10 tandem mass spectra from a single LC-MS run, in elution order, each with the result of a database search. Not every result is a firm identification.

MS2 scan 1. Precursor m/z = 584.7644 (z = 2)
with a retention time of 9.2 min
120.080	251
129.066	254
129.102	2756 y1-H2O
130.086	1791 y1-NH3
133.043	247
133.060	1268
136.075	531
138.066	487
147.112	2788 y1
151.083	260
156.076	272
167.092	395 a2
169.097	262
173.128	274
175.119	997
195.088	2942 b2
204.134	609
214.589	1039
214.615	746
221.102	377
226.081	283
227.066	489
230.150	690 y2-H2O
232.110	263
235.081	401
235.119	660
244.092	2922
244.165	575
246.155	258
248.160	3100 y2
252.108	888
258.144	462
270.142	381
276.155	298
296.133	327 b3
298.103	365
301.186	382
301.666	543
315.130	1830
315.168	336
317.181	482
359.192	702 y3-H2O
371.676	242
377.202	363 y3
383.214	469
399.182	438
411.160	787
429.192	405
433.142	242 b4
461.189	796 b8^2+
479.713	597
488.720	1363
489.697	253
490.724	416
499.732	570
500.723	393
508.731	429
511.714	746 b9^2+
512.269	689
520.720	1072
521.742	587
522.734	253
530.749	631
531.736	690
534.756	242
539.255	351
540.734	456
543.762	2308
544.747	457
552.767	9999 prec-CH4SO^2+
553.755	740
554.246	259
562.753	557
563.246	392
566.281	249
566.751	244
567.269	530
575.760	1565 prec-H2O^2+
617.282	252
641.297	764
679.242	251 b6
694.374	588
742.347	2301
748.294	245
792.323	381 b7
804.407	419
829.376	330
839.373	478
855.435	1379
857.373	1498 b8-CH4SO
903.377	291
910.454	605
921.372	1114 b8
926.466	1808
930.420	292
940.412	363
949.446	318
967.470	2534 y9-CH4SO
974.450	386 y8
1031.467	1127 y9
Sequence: HGTDM(ox)VIETK, carrying a sodium ion in place of a proton (+21.982 Da) at an undetermined site
Probability: 90%
Organism: Mus musculus

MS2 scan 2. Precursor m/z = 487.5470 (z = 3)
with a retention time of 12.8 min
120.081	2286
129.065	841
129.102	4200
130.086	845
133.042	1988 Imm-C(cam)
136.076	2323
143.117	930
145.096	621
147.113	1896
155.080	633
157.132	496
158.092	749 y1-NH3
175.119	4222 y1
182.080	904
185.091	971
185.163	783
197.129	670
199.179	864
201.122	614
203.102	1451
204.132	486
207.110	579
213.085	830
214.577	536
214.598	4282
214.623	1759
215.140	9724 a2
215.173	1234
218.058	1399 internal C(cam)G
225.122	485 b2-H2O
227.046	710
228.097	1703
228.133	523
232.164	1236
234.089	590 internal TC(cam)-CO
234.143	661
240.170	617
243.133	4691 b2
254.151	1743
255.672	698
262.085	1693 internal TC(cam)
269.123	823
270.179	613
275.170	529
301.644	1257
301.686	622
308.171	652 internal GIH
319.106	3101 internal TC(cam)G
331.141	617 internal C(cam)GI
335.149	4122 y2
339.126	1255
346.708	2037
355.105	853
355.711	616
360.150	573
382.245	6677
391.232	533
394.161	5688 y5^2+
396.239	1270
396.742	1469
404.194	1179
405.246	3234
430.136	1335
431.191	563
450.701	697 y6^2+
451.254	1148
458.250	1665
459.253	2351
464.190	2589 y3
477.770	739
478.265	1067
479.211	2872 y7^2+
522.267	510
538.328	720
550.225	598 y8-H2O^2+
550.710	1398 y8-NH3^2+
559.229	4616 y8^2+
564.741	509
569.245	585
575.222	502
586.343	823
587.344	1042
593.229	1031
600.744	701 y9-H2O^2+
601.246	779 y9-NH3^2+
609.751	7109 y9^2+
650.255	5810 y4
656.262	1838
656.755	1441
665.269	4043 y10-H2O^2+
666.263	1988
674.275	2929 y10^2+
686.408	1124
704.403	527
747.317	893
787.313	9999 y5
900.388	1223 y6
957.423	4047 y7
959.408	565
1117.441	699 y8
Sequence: IETC(cam)GIHE(cam)EC(cam)R
Probability: 40%
Alternative assignments: IETC(cam)GIH(cam)EEC(cam)R (confidence 35%)

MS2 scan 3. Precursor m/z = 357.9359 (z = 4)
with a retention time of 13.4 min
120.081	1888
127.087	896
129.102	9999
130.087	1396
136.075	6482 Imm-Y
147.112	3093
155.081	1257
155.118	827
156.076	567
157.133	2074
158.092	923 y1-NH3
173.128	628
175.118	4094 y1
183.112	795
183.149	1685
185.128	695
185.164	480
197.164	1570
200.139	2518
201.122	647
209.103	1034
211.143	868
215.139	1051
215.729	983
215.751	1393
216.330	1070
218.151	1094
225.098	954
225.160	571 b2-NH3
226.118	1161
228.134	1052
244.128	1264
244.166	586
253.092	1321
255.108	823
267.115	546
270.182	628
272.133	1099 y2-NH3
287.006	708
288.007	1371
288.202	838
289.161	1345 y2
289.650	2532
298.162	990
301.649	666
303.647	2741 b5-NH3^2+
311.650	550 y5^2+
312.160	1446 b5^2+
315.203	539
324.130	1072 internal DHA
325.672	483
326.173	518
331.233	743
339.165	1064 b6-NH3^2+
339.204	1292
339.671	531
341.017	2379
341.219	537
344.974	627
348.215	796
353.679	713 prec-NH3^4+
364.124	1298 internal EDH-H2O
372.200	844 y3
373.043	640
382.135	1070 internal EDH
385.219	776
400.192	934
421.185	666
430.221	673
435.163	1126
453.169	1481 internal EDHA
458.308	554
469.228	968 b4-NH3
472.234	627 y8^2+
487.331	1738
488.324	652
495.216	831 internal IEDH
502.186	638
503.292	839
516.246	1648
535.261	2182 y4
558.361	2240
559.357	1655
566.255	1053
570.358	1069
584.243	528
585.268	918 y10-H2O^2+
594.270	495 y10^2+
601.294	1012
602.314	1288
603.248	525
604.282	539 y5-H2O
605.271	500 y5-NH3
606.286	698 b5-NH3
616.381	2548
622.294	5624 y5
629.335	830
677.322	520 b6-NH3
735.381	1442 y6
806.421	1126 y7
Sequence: KIEDHAISYT(-h2o)NR
Probability: 85%
Elemental formula: C62H97N19O20 | Error: -0.9 ppm | Backbone bonds with an ion: 9 of 11 | Organism: Mus musculus | Stretches of unproven order: K1-I2, E3-D4

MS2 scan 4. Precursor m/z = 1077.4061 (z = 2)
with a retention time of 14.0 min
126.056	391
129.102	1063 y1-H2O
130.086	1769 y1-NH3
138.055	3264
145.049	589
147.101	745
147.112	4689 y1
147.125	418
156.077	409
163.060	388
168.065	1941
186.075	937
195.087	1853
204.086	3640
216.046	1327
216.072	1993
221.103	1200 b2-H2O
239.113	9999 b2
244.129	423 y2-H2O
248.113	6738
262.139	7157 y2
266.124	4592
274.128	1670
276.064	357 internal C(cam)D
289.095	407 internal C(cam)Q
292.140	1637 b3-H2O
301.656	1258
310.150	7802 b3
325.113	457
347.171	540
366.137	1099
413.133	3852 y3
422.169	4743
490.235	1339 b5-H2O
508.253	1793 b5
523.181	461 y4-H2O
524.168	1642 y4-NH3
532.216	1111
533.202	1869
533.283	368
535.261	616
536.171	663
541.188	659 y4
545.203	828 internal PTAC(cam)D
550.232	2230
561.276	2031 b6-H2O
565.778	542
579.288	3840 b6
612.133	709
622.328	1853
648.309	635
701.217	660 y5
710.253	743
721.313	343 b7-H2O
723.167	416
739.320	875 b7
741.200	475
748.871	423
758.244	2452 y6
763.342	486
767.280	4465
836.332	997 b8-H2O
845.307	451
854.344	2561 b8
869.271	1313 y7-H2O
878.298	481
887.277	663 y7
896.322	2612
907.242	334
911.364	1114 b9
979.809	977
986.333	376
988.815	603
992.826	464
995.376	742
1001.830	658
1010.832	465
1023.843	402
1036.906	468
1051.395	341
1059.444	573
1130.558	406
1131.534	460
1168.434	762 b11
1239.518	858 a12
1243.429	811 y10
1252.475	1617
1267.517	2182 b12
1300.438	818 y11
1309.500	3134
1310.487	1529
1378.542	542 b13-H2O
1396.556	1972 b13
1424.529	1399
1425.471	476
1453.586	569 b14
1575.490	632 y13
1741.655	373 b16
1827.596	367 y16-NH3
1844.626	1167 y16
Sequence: HTAPTAC(cam)DGPC(cam)VEGC(cam)QC(triox)DK
Probability: 90%
Elemental formula: C81H128N26O35S4 | Error: +2.7 ppm | Backbone bonds with an ion: 15 of 18 | Organism: Mus musculus | Stretches of unproven order: H1-T2, P4-T5, P10-C11

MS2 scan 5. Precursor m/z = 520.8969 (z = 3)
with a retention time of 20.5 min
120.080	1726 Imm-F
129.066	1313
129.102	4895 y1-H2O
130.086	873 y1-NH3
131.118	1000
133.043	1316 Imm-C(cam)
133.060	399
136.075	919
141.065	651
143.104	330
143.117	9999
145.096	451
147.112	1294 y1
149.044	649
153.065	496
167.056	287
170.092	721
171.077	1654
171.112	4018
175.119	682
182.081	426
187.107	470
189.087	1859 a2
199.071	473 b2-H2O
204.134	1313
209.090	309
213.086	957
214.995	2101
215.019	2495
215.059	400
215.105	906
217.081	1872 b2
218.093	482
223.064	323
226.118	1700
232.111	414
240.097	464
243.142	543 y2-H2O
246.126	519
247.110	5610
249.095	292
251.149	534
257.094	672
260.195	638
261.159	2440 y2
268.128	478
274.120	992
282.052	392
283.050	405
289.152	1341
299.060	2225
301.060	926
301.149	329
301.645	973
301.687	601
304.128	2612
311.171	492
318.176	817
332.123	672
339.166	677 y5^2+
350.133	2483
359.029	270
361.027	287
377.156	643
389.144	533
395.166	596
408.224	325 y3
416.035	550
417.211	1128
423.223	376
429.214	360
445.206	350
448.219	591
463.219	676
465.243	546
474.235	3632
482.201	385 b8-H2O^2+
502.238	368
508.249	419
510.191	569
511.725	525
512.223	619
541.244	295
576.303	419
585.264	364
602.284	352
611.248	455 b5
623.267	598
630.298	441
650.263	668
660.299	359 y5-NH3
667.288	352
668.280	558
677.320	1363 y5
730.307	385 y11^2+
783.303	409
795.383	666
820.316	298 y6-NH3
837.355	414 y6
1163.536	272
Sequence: TDEQHLC(cam)PD(cam)FNK
Probability: 25%
Alternative assignments: TDEQHLC(cam)PDFNK(cam) (confidence 5%)

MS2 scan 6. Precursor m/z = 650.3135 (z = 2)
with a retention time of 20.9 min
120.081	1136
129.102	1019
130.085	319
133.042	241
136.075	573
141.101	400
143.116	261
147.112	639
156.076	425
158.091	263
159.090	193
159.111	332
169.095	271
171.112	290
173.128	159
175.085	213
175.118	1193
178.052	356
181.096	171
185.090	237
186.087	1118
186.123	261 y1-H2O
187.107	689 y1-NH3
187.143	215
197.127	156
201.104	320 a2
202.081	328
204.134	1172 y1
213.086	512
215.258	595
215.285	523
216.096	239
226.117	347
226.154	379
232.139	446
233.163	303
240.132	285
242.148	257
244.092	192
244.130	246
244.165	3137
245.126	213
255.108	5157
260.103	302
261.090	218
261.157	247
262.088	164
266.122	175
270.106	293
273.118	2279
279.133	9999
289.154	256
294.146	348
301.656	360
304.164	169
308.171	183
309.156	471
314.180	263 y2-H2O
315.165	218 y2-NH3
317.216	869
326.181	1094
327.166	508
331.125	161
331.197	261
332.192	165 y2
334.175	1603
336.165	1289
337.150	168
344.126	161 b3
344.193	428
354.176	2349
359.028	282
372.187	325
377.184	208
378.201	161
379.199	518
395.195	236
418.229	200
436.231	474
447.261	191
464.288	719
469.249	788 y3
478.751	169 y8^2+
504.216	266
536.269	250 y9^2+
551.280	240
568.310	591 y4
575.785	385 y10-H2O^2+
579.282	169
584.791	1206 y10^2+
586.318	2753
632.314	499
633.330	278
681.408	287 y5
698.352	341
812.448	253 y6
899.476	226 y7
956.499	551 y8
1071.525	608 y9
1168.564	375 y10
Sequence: MPDGSMLVHQK(cam)
Probability: 25%

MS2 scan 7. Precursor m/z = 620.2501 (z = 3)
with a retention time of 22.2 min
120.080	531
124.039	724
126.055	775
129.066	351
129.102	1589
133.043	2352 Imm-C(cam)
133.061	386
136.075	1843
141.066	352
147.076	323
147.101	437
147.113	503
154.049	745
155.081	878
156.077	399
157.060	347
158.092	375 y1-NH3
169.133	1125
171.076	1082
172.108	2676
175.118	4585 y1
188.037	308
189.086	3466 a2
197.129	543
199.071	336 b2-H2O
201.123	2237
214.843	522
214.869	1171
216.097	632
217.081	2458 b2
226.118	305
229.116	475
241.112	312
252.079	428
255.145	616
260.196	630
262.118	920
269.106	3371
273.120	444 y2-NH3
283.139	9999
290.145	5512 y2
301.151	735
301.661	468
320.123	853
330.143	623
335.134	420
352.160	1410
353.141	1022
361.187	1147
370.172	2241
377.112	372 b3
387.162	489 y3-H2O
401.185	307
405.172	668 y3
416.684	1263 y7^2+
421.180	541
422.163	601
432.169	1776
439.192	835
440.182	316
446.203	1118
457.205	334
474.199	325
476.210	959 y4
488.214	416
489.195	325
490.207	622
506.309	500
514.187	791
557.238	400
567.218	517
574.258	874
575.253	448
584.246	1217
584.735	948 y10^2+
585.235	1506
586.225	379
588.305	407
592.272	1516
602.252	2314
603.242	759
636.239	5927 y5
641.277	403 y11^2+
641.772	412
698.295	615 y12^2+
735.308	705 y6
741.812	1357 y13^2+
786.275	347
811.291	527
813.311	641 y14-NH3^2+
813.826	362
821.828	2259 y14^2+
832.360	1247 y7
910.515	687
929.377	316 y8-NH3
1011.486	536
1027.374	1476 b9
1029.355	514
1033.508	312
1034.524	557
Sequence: SEC(cam)SNIAENPVC(cam)ADDR + a sodium ion in place of a proton (+21.982 Da) (site open)
Probability: 90%
Organism: Mus musculus

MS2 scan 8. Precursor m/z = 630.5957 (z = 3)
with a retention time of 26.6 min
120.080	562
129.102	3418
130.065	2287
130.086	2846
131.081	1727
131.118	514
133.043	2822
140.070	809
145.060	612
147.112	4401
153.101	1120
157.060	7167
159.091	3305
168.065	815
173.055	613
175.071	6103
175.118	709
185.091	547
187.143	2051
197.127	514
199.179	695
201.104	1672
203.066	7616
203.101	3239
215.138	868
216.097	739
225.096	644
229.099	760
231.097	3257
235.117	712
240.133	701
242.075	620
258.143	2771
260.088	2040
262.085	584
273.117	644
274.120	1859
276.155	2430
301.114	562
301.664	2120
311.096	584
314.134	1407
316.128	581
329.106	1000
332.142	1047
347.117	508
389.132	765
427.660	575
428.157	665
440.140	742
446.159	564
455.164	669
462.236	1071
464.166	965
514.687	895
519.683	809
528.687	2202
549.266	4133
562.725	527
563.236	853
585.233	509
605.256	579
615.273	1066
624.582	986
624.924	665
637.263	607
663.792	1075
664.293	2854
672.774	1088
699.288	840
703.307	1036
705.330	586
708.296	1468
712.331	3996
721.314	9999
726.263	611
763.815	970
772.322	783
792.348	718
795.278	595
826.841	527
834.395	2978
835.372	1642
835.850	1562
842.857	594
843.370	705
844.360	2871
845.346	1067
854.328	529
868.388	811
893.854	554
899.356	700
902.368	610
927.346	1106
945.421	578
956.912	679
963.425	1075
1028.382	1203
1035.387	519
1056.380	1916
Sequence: no confident match

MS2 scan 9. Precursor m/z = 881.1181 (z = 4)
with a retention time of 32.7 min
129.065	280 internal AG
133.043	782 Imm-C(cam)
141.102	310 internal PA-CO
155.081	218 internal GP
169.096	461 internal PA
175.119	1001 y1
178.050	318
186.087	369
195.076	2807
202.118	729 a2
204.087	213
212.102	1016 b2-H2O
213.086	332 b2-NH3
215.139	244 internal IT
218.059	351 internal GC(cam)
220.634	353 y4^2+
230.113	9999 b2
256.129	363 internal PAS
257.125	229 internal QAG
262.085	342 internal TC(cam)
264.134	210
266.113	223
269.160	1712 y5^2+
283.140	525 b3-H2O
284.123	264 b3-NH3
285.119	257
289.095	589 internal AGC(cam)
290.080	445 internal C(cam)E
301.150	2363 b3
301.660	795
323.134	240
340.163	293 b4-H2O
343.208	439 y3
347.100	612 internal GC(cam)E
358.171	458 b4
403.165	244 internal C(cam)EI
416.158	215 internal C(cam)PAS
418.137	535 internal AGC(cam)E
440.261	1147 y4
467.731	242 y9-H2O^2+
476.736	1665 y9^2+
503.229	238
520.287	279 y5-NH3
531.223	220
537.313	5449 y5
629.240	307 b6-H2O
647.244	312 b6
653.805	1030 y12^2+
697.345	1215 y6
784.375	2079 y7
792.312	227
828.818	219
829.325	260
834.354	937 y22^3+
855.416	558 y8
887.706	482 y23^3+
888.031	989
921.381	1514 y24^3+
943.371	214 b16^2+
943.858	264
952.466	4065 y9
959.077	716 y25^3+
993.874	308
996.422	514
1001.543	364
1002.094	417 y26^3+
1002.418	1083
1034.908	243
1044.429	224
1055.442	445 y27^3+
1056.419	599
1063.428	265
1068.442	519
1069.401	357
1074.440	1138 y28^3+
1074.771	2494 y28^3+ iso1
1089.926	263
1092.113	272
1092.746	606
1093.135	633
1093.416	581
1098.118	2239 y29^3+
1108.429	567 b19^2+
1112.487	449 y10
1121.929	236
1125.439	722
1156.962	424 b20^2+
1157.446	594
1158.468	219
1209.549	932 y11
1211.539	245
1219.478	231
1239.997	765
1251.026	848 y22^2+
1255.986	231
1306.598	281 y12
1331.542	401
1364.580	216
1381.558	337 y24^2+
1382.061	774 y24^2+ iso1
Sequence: TQAGC(cam)EITC(cam)PVNSHYELC(cam)GPPC(cam)PASC(cam)PPPAR with a calcium ion in place of two protons (+37.947 Da); the site is not settled
Probability: 90%
Organism: Mus musculus

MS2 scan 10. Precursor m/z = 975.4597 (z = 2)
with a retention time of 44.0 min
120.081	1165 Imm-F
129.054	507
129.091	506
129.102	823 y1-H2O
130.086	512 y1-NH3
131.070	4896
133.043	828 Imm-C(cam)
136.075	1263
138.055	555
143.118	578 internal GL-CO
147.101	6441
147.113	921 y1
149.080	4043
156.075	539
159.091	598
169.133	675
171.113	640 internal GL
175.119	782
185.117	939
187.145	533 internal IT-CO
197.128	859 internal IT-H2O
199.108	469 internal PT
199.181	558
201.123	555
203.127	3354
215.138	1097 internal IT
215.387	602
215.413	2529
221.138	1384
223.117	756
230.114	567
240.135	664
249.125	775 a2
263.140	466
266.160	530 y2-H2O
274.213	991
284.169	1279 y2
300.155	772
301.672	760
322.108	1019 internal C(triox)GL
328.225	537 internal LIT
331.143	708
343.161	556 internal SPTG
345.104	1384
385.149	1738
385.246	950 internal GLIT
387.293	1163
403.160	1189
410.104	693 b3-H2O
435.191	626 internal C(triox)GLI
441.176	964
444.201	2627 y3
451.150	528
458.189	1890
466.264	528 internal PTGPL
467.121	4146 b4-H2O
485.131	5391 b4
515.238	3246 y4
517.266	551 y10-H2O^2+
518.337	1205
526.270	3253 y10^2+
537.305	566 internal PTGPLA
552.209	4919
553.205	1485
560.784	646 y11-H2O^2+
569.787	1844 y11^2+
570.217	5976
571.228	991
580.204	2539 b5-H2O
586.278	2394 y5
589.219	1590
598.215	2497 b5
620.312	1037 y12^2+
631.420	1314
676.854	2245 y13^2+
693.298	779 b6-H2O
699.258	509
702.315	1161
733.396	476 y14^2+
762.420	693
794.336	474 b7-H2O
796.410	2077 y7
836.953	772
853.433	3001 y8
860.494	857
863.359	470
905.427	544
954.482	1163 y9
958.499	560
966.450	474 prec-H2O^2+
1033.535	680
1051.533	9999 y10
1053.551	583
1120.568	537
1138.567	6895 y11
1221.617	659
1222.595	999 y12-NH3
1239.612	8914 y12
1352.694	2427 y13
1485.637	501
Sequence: EFC(triox)GLITSPTGPLAAC(cam)HK
Probability: 85%
Elemental formula: C83H132N22O28S2 | Error: +1.3 ppm | Backbone bonds with an ion: 13 of 17 | Organism: Mus musculus | Stretches of unproven order: E1-G4, P12-L13

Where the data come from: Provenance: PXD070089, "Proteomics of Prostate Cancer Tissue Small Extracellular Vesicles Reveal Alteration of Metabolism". Sample from Mus musculus. Proteins were digested with trypsin. The measurements used Q Exactive HF as the mass spectrometer and HCD for fragmentation.